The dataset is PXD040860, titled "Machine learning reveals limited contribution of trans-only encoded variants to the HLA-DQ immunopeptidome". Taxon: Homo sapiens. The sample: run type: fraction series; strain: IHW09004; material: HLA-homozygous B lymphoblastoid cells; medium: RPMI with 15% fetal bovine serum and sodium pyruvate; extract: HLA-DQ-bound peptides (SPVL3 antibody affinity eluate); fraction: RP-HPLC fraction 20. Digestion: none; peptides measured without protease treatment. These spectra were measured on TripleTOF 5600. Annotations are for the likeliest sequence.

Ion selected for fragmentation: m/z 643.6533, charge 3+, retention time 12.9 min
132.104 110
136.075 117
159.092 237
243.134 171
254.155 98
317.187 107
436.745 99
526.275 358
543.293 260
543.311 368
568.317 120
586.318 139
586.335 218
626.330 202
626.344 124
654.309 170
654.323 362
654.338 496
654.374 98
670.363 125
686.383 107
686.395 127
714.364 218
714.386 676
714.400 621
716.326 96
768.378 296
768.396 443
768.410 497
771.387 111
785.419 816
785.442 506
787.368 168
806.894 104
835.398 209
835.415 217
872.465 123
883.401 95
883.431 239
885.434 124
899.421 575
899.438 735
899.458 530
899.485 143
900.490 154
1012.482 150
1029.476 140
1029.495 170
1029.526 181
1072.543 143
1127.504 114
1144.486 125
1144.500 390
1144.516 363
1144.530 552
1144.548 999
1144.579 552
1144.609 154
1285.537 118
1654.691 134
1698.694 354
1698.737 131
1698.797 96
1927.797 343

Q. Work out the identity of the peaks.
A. y1 at 132.104, y3 at 317.187, y7 at 785.419, y9 at 1029.495, b5 at 586.335, b6 at 714.386, b8 at 1029.526, b9 at 1144.530, b13^2 at 806.894, b14^2 at 835.398, b15^2 at 899.438, y2-NH3 at 243.134, y6-H2O at 670.363, y7-NH3 at 768.396, b5-H2O at 568.317, b7-NH3 at 883.431, b8-NH3 at 1012.482, b9-NH3 at 1127.504, a6 at 686.395, PRSQG internal at 526.275, W immonium at 159.092

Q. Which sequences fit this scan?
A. NTRITQWEDPRSQGQL - secure, 99%

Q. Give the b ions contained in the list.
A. b5, b6, b8, b9, b13, b14 and b15.